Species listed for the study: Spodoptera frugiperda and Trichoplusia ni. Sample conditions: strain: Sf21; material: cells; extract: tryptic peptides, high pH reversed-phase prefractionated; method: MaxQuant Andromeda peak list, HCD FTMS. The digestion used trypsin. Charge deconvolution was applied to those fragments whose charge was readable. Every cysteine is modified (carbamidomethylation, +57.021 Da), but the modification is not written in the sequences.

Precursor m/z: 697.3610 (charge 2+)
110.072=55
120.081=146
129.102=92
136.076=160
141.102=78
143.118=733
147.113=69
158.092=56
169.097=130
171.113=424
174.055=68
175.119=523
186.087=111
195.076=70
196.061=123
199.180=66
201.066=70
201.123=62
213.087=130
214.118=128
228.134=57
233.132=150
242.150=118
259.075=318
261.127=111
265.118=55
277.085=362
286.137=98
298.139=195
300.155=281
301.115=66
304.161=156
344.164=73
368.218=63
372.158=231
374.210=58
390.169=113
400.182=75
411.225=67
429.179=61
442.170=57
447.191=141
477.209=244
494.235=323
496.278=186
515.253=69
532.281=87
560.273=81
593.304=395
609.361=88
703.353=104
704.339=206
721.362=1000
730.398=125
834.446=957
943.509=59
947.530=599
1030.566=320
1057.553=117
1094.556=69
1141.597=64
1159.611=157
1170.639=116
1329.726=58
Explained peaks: y1 (175.119), y2 (304.161), y3 (494.235), y4 (593.304), y5 (721.362), y6 (834.446), y7 (947.530), y8 (1094.556), b2 (171.113), b3 (300.155), b4 (447.191), b5 (560.273), y1-NH3 (158.092), y3-NH3 (477.209), y5-H2O (703.353), y5-NH3 (704.339), y8-CH4SO (1030.566), y9-CH4SO (1159.611), b4-H2O (429.179), b5-CH4SO (496.278), b6-CH4SO (609.361), a2 (143.118), a5 (532.281), internal QV (228.134), internal M[+15.9949]L-CO (233.132), internal IQ (242.150), internal EM[+15.9949]-H2O (259.075), internal M[+15.9949]L (261.127), internal EM[+15.9949] (277.085), internal LEM[+15.9949]-H2O (372.158), internal M[+15.9949]LI (374.210), internal LEM[+15.9949] (390.169)
Best match: GLEM[+15.9949]LIQVW[+3.9949]ER - 90%
Formula: C61H100N16O19S
Error: +0.2 ppm
Share of listed intensity explained: 75%
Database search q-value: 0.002
Stretches of unproven order: G1-L2